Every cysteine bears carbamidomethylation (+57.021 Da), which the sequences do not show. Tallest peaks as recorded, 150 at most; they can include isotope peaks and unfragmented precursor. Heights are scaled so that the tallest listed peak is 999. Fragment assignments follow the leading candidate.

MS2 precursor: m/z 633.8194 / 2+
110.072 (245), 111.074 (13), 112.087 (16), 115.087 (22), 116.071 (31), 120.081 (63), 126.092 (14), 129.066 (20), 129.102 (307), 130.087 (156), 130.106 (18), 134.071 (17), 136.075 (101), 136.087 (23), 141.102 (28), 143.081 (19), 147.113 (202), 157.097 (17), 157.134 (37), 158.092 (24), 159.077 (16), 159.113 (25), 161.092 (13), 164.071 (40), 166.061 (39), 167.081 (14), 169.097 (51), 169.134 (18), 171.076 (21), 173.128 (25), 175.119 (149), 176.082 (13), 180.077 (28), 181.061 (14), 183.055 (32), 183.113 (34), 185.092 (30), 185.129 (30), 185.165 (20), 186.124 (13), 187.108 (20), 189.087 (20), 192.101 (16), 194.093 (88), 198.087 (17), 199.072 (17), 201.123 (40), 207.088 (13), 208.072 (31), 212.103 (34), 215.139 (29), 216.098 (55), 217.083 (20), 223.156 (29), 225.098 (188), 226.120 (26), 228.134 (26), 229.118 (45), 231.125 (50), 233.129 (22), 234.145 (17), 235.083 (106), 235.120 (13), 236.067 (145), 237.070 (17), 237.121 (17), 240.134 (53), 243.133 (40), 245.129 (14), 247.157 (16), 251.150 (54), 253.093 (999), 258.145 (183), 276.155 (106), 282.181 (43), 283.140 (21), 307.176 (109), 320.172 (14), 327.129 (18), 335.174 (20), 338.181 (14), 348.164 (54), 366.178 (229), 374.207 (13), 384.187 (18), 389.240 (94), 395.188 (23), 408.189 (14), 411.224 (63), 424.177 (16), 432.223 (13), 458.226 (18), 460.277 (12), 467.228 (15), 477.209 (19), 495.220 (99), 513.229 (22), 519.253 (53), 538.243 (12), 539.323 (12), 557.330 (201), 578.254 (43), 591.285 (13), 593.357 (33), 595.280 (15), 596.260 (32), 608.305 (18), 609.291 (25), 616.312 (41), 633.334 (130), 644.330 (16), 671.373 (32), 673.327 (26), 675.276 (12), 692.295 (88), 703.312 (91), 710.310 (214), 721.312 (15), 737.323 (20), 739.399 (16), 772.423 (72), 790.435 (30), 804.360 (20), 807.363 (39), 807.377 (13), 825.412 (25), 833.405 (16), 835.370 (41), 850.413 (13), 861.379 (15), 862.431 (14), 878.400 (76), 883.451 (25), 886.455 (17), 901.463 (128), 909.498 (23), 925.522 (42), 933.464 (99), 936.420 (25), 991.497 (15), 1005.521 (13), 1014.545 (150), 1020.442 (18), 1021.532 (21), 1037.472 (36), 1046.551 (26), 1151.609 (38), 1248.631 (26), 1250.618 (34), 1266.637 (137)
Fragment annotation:
y(1)+ +K 147.113
y(2)+ +E 276.155
y(3)+ +L 389.240
y(4)+ +A 460.277
y(5)+ +P 557.330
y(6)+ +N 671.373
y(7)+ +T 772.423
y(8)+ +E 901.463
y(9)+ +L 1014.545
y(10)+ +H 1151.609
b(2)+ +DH 253.093
b(3)+ +L 366.178
b(4)+ +E 495.220
b(6)+ +TN 710.310
b(7)+ +P 807.363
b(8)+ +A 878.400
y(1)-H2O+ 129.102
y(1)-NH3+ 130.087
y(2)-H2O+ 258.145
y(5)-H2O+ 539.323
y(8)-H2O+ 883.451
b(2)-H2O+ 235.083
b(3)-H2O+ 348.164
b(4)-H2O+ 477.209
b(5)-H2O+ 578.254
b(6)-H2O+ 692.295
b(8)-NH3+ 861.379
a(2)+ 225.098
a(3)+ 338.181
a(4)+ 467.228
parent+ 1266.637
int(PA-CO) 141.102
int(AL-CO) 157.134
int(PA) 169.097
int(AL) 185.129
int(TN-H2O) 198.087
int(NP) 212.103
int(LE-CO) 215.139
int(TN) 216.098
int(HL-CO) 223.156
int(LE) 243.133
int(HL) 251.150
int(PAL) 282.181
int(NPA) 283.140
int(TNPA) 384.187
int(PALE) 411.224
int(LETN) 458.226
Imm-H 110.072
Imm-H isotope 111.074
y(1)-H2O+ isotope 130.106
Peptide: DHLETNPALEK
Est. probability: 99%
Modifications: none | Elemental formula: C54H87N15O20 | Theoretical neutral mass: 1265.6252 Da | Error: -0.7 ppm | Bonds covered: 10 of 10 | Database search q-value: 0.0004 | Source protein: 60S acidic ribosomal protein P0 (LOC118262435, Q8WQJ2) | Protein positions: 67-77 | Protein's organism: Spodoptera frugiperda | Observed mass: 1265.624 Da | Stretches of unproven order: none

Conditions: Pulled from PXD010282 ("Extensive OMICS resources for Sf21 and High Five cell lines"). Species in the dataset: Spodoptera frugiperda and Trichoplusia ni. The protease used was trypsin. Processing: isotope clusters collapsed and converted to charge 1; other peaks left as measured.